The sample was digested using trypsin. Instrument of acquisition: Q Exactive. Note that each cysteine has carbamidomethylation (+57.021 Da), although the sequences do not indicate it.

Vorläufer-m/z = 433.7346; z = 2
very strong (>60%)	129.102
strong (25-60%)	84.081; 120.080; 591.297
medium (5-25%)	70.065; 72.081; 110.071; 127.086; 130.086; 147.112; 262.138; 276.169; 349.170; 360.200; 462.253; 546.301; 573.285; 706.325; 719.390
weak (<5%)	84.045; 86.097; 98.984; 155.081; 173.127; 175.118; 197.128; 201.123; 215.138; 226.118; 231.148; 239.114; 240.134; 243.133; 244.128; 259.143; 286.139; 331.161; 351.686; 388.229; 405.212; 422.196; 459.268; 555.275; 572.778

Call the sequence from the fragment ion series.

Converting the precursor at m/z 433.7346 (2+) to neutral mass gives 865.455 Da.

We read the y series from the C-terminus, starting from water plus a proton (19.018):
y1 147.112: +128.094 = K
y2 262.138: +115.026 = D
y3 349.170: +87.032 = S
y4 462.253: +113.083 = L/I
y5 591.297: +129.044 = E
y6 719.390: +128.093 = K
MH+ exceeds the last y ion by 147.07, corresponding to F

b series, N-terminal end first, starting from the mass of a proton (1.007):
b2 276.169: +275.162 = possibly F + K (order not shown)
b3 405.212: +129.043 = E

FKEISDK matches; calculated mass 865.455 Da. The mass differences alone cannot distinguish L from I.

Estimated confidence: confident
Peak assignments:
147.112,y1+
262.138,y2+
349.170,y3+
462.253,y4+
591.297,y5+
719.390,y6+
360.200,y6++
276.169,b2+
405.212,b3+
129.102,y1-H2O+
130.086,y1-NH3+
244.128,y2-H2O+
331.161,y3-H2O+
573.285,y5-H2O+
351.686,y6-NH3++
259.143,b2-NH3+
173.127,IS-CO internal
201.123,IS internal
215.138,EI-CO internal
243.133,EI internal
84.045,imm E-H2O
84.081,imm K-NH3
86.097,imm L/I
120.080,imm F
Further peaks fit a co-eluting peptide: GPTVTHCSAGVGR, charge 3, m/z 433.55; its peaks: b2+ 155.081, y1+ 175.118, y4+ 388.229, y5+ 459.268, y6+ 546.301, y7+ 706.325